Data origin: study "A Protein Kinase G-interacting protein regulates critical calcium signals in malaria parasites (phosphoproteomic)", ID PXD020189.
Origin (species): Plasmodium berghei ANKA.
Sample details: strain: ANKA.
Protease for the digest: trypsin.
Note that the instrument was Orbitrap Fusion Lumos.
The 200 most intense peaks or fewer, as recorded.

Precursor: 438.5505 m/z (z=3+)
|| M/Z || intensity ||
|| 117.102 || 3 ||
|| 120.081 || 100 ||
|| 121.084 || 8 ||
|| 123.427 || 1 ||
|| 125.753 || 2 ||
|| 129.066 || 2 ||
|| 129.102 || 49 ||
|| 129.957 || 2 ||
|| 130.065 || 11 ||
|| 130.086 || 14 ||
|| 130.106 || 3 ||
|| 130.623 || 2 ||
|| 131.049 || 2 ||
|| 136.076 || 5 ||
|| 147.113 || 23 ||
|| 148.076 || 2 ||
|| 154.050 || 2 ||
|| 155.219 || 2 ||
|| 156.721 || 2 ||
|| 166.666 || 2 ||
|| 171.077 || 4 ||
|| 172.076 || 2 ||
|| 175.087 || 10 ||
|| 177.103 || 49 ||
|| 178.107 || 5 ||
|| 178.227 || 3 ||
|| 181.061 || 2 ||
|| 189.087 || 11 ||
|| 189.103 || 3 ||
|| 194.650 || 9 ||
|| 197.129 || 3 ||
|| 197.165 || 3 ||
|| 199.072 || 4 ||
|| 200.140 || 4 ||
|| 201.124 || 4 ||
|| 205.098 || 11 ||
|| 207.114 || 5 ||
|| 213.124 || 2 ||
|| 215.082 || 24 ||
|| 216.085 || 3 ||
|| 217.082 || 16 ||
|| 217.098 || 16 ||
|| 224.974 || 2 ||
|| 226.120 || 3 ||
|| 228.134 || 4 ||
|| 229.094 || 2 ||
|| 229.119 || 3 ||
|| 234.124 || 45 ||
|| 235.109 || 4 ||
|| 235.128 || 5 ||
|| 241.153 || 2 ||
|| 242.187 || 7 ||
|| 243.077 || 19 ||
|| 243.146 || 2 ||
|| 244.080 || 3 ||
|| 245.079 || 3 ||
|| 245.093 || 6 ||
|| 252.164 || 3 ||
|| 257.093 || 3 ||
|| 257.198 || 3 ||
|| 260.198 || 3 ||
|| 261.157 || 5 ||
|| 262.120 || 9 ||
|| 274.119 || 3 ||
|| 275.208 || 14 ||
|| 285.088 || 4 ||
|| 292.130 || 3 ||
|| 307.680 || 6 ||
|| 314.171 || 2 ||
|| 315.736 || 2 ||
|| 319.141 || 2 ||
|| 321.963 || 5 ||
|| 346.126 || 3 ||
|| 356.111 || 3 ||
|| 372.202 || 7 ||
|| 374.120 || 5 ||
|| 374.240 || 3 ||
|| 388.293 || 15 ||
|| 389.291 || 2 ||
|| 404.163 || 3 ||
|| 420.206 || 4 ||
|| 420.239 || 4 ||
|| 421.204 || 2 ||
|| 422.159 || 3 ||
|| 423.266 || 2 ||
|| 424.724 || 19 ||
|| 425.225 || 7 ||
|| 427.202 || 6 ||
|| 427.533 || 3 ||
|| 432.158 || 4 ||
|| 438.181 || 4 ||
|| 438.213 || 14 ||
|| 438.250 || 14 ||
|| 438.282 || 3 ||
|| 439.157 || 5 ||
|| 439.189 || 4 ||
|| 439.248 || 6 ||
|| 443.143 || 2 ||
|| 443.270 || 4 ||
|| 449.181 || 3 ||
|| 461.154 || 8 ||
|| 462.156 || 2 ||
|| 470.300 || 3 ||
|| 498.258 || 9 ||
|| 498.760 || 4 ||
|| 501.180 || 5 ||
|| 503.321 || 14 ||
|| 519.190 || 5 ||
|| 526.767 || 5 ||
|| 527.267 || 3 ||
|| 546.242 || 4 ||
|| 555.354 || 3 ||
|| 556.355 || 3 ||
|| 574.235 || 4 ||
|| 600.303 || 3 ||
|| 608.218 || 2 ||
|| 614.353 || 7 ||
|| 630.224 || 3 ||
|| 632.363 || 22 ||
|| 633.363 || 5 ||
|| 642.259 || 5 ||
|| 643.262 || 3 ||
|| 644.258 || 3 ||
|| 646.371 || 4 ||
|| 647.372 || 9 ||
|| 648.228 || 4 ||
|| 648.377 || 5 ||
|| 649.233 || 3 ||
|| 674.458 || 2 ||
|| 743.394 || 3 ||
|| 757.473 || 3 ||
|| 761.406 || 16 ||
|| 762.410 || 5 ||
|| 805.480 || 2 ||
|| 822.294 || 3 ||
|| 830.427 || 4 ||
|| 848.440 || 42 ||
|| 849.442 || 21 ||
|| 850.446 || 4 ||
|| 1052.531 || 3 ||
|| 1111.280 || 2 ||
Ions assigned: y1 at 147.113; y2 at 275.208; y3 at 388.293; y3++ at 194.650; y4 at 503.321; y4++ at 252.164; y5 at 632.363; y6 at 761.406; y7 at 848.440; y7++ at 424.724; y8++ at 498.258; y9 at 1052.531; y9++ at 526.767; y10++ at 600.303; b2 at 262.120; b3 at 319.141; y1-H2O at 129.102; y1-NH3 at 130.086; y2-H2O at 257.198; y5-H2O at 614.353; y5-H2O++ at 307.680; y6-H2O at 743.394; y6-H2O++ at 372.202; y7-H2O at 830.427; b2-NH3 at 245.093; b4-NH3 at 449.181; a2 at 234.124; internal-FG-CO at 177.103; internal-SE-CO at 189.087; internal-SE-H2O at 199.072; internal-DL-CO at 201.124; internal-FG at 205.098; internal-FS-CO at 207.114; internal-SE at 217.082; internal-FS-H2O at 217.098; internal-DL at 229.119; internal-FS at 235.109; internal-LK at 242.187; internal-ED at 245.079; internal-GFS-H2O at 274.119; internal-GFS at 292.130; internal-SEE at 346.126; internal-EED-H2O at 356.111; internal-EED at 374.120; internal-SEED at 461.154; Imm-F at 120.081; Imm-F isotope at 121.084; internal-FG-CO isotope at 178.107; a2 isotope at 235.128; y7++ isotope at 425.225; internal-SEED isotope at 462.156; y8++ isotope at 498.760; y9++ isotope at 527.267; y5 isotope at 633.363; y6 isotope at 762.410; y7 isotope at 849.442; y7 2nd isotope at 850.446
Leading candidate: NFGFSEEDLKK (0.99)
PTMs: none | Share of listed intensity explained: 67% | Backbone bonds with an ion: 10 of 10 | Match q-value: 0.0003 | Taxon: Plasmodium berghei | Neutral mass: 1312.630 Da